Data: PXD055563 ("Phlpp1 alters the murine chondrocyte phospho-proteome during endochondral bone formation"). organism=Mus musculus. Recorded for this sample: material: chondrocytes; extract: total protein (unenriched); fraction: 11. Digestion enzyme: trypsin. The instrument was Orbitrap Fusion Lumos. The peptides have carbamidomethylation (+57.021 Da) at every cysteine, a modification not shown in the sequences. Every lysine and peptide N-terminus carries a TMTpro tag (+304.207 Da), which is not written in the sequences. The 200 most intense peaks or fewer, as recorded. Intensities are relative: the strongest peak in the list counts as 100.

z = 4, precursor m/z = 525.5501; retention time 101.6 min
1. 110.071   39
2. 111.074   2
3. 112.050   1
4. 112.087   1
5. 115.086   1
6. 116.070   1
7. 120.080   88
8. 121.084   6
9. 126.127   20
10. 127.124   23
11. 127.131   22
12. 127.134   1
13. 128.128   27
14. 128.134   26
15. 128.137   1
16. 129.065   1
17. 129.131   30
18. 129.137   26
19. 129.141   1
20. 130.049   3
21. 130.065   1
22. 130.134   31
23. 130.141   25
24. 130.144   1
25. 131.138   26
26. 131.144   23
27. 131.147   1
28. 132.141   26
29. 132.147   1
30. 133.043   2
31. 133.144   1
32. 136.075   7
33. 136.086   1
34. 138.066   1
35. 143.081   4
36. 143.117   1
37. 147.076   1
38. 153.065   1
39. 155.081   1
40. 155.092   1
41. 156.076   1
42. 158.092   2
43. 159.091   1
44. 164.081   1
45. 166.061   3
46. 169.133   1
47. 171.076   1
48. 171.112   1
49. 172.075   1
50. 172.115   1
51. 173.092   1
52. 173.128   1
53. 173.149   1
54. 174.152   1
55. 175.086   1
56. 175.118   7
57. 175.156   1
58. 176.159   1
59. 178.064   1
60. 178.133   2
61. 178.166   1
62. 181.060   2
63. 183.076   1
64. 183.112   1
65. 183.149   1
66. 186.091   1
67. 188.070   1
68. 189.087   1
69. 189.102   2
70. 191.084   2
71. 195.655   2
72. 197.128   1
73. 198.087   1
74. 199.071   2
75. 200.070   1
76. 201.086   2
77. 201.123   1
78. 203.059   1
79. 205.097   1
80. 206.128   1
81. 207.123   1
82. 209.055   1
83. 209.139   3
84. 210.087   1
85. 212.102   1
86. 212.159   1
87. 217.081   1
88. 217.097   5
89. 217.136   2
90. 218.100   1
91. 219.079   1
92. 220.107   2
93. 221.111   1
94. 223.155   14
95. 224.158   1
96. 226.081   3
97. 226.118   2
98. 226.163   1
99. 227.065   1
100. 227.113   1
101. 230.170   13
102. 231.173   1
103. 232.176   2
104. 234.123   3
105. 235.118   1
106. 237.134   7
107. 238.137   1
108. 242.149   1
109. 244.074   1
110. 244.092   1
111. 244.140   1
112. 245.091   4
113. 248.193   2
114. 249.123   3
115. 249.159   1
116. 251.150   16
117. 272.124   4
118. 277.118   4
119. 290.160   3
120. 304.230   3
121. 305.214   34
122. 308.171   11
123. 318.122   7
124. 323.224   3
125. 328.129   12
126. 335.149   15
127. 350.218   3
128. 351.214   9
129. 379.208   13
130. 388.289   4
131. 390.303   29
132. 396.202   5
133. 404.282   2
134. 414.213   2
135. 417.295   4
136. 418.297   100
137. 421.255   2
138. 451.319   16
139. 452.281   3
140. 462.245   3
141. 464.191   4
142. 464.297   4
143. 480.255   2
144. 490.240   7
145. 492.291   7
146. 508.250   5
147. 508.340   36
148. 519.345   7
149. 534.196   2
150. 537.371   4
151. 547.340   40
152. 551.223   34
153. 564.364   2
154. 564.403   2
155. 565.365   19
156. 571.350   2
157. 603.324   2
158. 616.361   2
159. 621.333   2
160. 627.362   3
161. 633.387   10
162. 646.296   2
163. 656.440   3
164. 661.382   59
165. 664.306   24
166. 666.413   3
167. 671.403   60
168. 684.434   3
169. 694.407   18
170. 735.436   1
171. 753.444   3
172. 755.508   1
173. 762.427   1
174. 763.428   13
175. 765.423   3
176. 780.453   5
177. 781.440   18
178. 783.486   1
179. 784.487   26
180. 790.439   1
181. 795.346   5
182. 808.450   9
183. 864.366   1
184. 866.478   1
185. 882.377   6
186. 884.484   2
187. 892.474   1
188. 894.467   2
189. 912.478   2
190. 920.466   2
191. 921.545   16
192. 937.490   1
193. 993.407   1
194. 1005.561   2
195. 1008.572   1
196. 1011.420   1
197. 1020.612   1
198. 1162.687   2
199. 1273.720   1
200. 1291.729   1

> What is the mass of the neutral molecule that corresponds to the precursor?
2098.171 Da, the result of (m/z minus 1.00728) times 4.

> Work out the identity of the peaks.
110.071 (immonium H), 111.074 (immonium H isotope), 115.086 (AA-CO internal), 120.080 (immonium F), 121.084 (immonium F isotope), 126.127 (reporter ion), 127.124 (reporter ion), 127.131 (reporter ion), 127.134 (reporter ion), 128.128 (reporter ion), 128.134 (reporter ion), 128.137 (reporter ion), 129.131 (reporter ion), 129.137 (reporter ion), 129.141 (reporter ion), 130.134 (reporter ion), 130.141 (reporter ion), 130.144 (reporter ion), 131.138 (reporter ion), 131.144 (reporter ion), 131.147 (reporter ion), 132.141 (reporter ion), 132.147 (reporter ion), 133.144 (reporter ion), 136.075 (immonium Y), 143.081 (AA internal), 143.117 (AV-CO internal), 171.112 (AV internal), 173.092 (EA-CO internal), 183.076 (EA-H2O internal), 201.086 (EA internal), 209.139 (VH-CO internal), 223.155 (HL-CO internal), 224.158 (HL-CO internal isotope), 226.081 (EN-H2O internal), 226.163 (y1 2+), 237.134 (VH internal), 238.137 (VH internal isotope), 242.149 (AAV internal), 244.092 (EN internal), 249.123 (FE-CO internal), 251.150 (HL internal), 272.124 (EAA internal), 277.118 (FE internal), 305.214 (tag ion), 308.171 (AVH internal), 350.218 (VHL internal), 379.208 (AAVH internal), 390.303 (a1), 414.213 (HLY internal), 418.297 (b1), 421.255 (AVHL internal), 451.319 (y1), 508.340 (y2), 519.345 (a2), 547.340 (b2), 633.387 (a3), 661.382 (b3), 671.403 (y3), 780.453 (a4), 784.487 (y4), 790.439 (b4-H2O), 808.450 (b4), 920.466 (b5-NH3), 921.545 (y5), 937.490 (b5), 1020.612 (y6), 1162.687 (y8), 1273.720 (y9-H2O), 1291.729 (y9)

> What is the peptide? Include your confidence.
{"LENFEAAVHLYGK": "99%"}

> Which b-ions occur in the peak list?
b1, b2, b3, b4 and b5.